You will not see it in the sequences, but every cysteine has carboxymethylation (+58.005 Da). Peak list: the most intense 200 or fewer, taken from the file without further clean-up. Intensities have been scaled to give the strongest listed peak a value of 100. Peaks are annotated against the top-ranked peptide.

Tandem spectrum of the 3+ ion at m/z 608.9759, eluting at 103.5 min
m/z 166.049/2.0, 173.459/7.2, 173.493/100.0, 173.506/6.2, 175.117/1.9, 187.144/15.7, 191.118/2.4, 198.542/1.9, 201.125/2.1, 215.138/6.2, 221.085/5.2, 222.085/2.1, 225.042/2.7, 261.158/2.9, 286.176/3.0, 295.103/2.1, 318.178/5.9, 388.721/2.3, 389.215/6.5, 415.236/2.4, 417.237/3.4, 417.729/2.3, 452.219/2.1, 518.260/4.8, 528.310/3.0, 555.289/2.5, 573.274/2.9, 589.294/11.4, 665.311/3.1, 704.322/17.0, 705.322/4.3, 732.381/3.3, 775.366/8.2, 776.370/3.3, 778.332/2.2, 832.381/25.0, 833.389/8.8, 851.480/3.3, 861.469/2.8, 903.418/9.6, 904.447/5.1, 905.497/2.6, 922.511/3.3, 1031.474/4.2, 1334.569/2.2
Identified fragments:
m/z 261.158: y3 +GGK
m/z 318.178: y4 +G
m/z 389.215: y5 +A
m/z 518.260: y6 +E
m/z 589.294: y7 +A
m/z 704.322: y8 +D
m/z 775.366: y9 +A
m/z 832.381: y10 +G
m/z 903.418: y11 +A
m/z 452.219: y11^2
m/z 1031.474: y13 +GA
m/z 215.138: b2 +TL
m/z 286.176: b3 +A
m/z 851.480: b8
m/z 922.511: b9 +A
m/z 415.236: b4-H2O
m/z 528.310: b5-H2O
m/z 187.144: a2
m/z 705.322: y8 isotope
m/z 776.370: y9 isotope
m/z 833.389: y10 isotope
Best candidate: TLAFLFTGAAGADAEAGGGK
P(correct): 0.99
Other contenders: none in contention
Modified residues: none
Mass error: +0.3 ppm
Bond coverage: 13 of 19
Neutral mass: 1823.906 Da
Order not shown by the fragments: T1-L2, F4-T7, G18-K20

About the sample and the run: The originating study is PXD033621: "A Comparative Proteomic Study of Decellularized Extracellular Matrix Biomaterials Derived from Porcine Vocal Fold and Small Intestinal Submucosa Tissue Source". Organism(s): Sus scrofa. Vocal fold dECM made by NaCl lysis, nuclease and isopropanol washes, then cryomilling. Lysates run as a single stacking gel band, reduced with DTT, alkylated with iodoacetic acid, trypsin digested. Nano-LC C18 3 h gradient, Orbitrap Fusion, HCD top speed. Experimental condition: material: vocal fold; treatment: native (not decellularized). Proteins were digested with trypsin. These spectra were measured on Orbitrap Fusion.